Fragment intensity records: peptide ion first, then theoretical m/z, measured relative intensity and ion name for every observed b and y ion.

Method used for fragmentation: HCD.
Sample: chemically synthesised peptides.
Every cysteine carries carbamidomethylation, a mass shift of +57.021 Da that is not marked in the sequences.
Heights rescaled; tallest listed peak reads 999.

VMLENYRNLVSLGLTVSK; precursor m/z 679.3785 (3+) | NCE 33
147.113 170 [y1]
231.116 529 [b2]
234.145 370 [y2]
333.213 160 [y3]
344.200 60 [b3]
434.261 200 [y4]
510.750 70 [b8++]
547.345 30 [y5]
567.292 80 [b9++]
604.366 330 [y6]
717.451 130 [y7]
725.425 30 [y13++]
782.446 160 [y14++]
804.483 529 [y8]
846.968 330 [y15++]
903.510 999 [y16++]
969.030 230 [y17++]
1016.635 20 [y10]
1020.493 160 [b8]
1133.577 160 [b9]
1232.646 30 [b10]
1319.678 30 [b11]

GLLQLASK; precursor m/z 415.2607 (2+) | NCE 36
147.113 394 [y1]
171.113 506 [b2]
234.145 999 [y2]
284.197 70 [b3]
305.182 886 [y3]
418.266 760 [y4]
546.325 310 [y5]
659.409 450 [y6]

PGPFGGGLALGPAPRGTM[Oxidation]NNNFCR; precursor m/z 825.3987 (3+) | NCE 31
155.081 689 [b2]
175.119 190 [y1]
252.134 155 [b3]
335.150 34 [y2]
399.203 155 [b4]
456.224 155 [b5]
482.218 34 [y3]
513.246 69 [b6]
570.267 69 [b7]
596.261 17 [y4]
683.351 69 [b8]
691.806 52 [y11++]
754.388 121 [b9]
775.851 207 [y13++]
824.347 34 [y6]
825.925 224 [b18++]
860.904 327 [y15++]
867.472 52 [b10]
882.946 34 [b19++]
896.422 482 [y16++]
924.494 52 [b11]
939.968 17 [b20++]
952.965 103 [y17++]
981.475 190 [y18++]
1009.986 344 [y19++]
1038.497 999 [y20++]
1092.584 34 [b13]
1112.031 482 [y21++]
1160.557 121 [y22++]
1189.068 258 [y23++]

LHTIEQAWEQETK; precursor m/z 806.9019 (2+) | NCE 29
147.113 50 [y1]
248.160 140 [y2]
251.150 999 [b2]
352.198 260 [b3]
377.203 40 [y3]
465.282 30 [b4]
505.262 110 [y4]
594.325 50 [b5]
634.304 110 [y5]
722.383 40 [b6]
750.360 170 [y12++]
793.420 60 [b7]
820.384 110 [y6]
891.421 100 [y7]
979.500 30 [b8]
1019.479 80 [y8]
1108.542 30 [b9]
1148.522 160 [y9]
1236.601 10 [b10]
1261.606 150 [y10]
1362.654 380 [y11]
1365.643 20 [b11]

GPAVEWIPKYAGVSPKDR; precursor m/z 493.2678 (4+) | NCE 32
155.081 290 [b2]
175.119 275 [y1]
226.119 174 [b3]
258.150 101 [y4++]
301.666 87 [y5++]
325.187 29 [b4]
379.711 29 [y7++]
406.559 246 [y11+++]
418.241 29 [y3]
444.254 43 [y12+++]
489.774 43 [b9++]
496.762 116 [y9++]
506.281 101 [y13+++]
515.294 174 [y4]
549.295 217 [y14+++]
560.809 87 [y10++]
582.318 203 [y15+++]
602.326 145 [y5]
605.997 362 [y16+++]
609.336 999 [y11++]
638.348 43 [y17+++]
665.878 174 [y12++]
753.393 14 [b7]
758.416 72 [y7]
758.917 159 [y13++]
823.438 188 [y14++]
829.453 58 [y8]
992.516 72 [y9]
1217.664 43 [y11]

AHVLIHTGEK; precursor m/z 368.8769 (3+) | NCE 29
147.113 340 [y1]
209.103 999 [b2]
276.155 50 [y2]
286.145 200 [y5++]
308.172 509 [b3]
333.177 210 [y3]
399.229 150 [y7++]
421.256 320 [b4]
434.225 539 [y4]
517.293 90 [y9++]
534.340 140 [b5]
571.283 330 [y5]
684.367 300 [y6]
797.452 120 [y7]

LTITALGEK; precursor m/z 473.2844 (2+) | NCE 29
147.113 30 [y1]
215.139 450 [b2]
276.155 30 [y2]
333.177 170 [y3]
366.219 50 [y7++]
429.271 20 [b4]
446.261 150 [y4]
500.308 10 [b5]
517.298 230 [y5]
618.346 709 [y6]
731.430 999 [y7]
832.477 480 [y8]

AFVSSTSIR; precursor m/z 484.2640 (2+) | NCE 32
175.119 60 [y1]
219.113 559 [b2]
288.203 10 [y2]
318.181 40 [b3]
375.235 30 [y3]
476.283 70 [y4]
563.315 230 [y5]
650.347 999 [y6]
749.415 689 [y7]
896.484 10 [y8]

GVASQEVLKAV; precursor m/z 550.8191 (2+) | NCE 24
118.086 250 [y1]
157.097 659 [b2]
189.123 779 [y2]
228.134 410 [b3]
315.166 170 [b4]
317.218 849 [y3]
393.740 70 [y7++]
430.302 390 [y4]
437.256 160 [y8++]
443.225 110 [b5]
456.761 669 [b9++]
472.774 420 [y9++]
492.280 609 [b10++]
529.371 250 [y5]
572.267 170 [b6]
658.413 410 [y6]
671.336 340 [b7]
784.420 909 [b8]
786.472 260 [y7]
873.504 729 [y8]
912.515 440 [b9]
944.541 999 [y9]
983.552 519 [b10]